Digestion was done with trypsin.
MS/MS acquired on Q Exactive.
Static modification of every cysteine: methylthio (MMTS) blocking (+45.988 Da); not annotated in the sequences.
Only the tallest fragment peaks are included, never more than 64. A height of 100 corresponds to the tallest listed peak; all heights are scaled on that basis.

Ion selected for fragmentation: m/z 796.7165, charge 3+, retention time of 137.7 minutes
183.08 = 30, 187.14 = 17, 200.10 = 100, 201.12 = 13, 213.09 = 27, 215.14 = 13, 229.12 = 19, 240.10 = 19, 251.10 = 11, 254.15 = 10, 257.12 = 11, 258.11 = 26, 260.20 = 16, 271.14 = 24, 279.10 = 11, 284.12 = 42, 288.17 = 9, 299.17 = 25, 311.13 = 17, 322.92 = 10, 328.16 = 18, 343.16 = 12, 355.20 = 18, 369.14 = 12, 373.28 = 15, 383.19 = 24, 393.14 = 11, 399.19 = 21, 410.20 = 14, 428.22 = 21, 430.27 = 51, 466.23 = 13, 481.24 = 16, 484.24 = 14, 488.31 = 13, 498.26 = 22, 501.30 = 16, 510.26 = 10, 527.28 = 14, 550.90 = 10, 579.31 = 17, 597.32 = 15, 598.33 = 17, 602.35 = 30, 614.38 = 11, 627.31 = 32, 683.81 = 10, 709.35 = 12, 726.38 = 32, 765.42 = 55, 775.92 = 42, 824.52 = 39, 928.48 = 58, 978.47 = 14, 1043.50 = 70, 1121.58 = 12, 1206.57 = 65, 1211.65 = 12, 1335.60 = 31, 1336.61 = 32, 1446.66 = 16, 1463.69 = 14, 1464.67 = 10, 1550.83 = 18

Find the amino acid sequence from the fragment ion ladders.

Neutral mass 2387.128 Da (precursor m/z 796.7165, 3+).

We read the y series from the C-terminus, starting from water plus a proton (19.018):
y2 260.20: +241.18 = a gap that may be K + L/I (this step gives no order)
y3 373.28: +113.08 = L/I
y4 488.31: +115.03 = D
y5 602.35: +114.04 = N
y6 765.42: +163.07 = Y
y7 928.48: +163.06 = Y
y8 1043.50: +115.02 = D
y9 1206.57: +163.07 = Y
y10 1335.60: +129.03 = E
MH+ - last y ion: 1052.53 = a stretch that the mass alone does not identify

b ladder, read from the N-terminal end, beginning with a proton (1.007):
b2 200.10: +199.09 = a gap that may be A + Q (this step gives no order)
b3 271.14: +71.04 = A
b4 399.19: +128.05 = Q
b5 498.26: +99.07 = V
b6 627.31: +129.05 = E
b7 726.38: +99.07 = V

Given the precursor mass, the b ion at 726.38 and the y ion at 1335.60 break bonds that are 327.16 apart: a stretch that the mass alone does not identify

Result: <199.09>AQVEV<327.16>EYDYYNDL<241.18>, incomplete where a mass is shown. I and L are not distinguished.

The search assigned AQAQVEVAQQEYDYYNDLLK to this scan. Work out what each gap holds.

Gap 199.09 -> AQ (199.096)
Gap 327.16 -> AQQ (327.154)
Gap 241.18 -> LK (241.179)
Its calculated mass is 2387.128 Da, and the precursor gives 2387.128.

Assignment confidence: 0.99
Ions assigned: 183.08 (b2-NH3); 187.14 (y3^2); 200.10 (b2); 201.12 (internal VE-CO); 229.12 (internal VE); 240.10 (internal QE-H2O); 251.10 (internal YD-CO); 257.12 (internal QQ); 258.11 (internal QE); 260.20 (y2); 271.14 (b3); 279.10 (internal YD); 299.17 (internal AQV); 343.16 (internal NDL); 373.28 (y3); 393.14 (internal YND); 399.19 (b4); 428.22 (internal AQVE); 481.24 (b5-NH3); 488.31 (y4); 498.26 (b5); 602.35 (y5); 627.31 (b6); 709.35 (b7-NH3); 726.38 (b7); 765.42 (y6); 928.48 (y7); 1043.50 (y8); 1206.57 (y9); 1335.60 (y10); 1336.61 (y10 M+1)